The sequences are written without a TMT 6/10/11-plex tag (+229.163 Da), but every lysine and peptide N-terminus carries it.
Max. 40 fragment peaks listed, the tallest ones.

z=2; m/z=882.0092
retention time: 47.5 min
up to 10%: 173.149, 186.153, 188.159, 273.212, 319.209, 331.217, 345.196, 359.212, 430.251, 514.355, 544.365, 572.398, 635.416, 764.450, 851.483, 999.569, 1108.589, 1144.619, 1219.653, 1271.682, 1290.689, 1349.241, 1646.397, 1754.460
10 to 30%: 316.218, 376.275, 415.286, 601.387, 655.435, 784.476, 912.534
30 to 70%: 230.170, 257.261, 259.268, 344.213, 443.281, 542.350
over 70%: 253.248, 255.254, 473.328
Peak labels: 376.28 is y1 +K, 473.33 is y2 +P, 544.37 is y3 +A, 601.39 is y4 +G, 764.45 is y5 +Y, 851.48 is y6 +S, 1108.59 is y8 +EQ, 344.21 is b1 +N, 443.28 is b2 +V, 542.35 is b3 +V, 655.44 is b4 +I, 784.48 is b5 +E, 912.53 is b6 +Q, 999.57 is b7 +S, 1219.65 is b9 +YG, 1290.69 is b10 +A, 1144.62 is b8-H2O, 316.22 is a1, 415.29 is a2, 514.36 is a3, 230.17 is cleaved tag
Ranked matches:
1. NVVIEQSYGAPK, 99%
Mods: only the fixed ones
Monoisotopic mass: 1762.0031 Da
Error: +0.4 ppm
Matched intensity: 59%
Cleavages seen: 11 of 11
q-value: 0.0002
Protein: Chaperonin CPN60-2, mitochondrial (KIW84_064624, A0A9D5ABC0)
Position in protein: 68-79
Residues whose order the peaks leave open: none

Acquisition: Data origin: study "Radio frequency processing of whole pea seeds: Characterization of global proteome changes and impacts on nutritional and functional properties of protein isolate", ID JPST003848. Organism: Lathyrus oleraceus subsp. oleraceus. Conditions of this sample: material: seed protein isolate. Peptides were generated by digestion with trypsin. Acquisition instrument: Q Exactive.